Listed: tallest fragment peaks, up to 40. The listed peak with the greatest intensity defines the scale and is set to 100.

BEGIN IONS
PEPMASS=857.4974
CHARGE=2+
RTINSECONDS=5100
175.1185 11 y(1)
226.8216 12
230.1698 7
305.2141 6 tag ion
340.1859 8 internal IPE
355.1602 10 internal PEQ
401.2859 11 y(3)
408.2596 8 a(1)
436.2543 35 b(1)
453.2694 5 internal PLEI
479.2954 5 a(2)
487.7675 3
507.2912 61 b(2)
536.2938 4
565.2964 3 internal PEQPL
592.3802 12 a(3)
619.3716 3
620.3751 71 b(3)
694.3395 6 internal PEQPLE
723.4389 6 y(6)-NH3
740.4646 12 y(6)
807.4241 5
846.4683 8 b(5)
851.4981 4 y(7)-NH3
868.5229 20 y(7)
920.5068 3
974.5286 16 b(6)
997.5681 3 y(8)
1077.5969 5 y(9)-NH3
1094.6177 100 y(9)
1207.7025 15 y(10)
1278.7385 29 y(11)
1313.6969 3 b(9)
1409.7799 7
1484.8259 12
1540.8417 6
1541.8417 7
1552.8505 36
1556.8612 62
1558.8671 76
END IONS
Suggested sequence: (+304.21)-MAIPEQPLEILR - 0.99
Chemical formula: C71[13C]7H133N17[15N]2O21S
Explained intensity: 66%
Stretches of unproven order: P7-E9

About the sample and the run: For digestion, trypsin was used. Acquisition instrument: Orbitrap Fusion Lumos.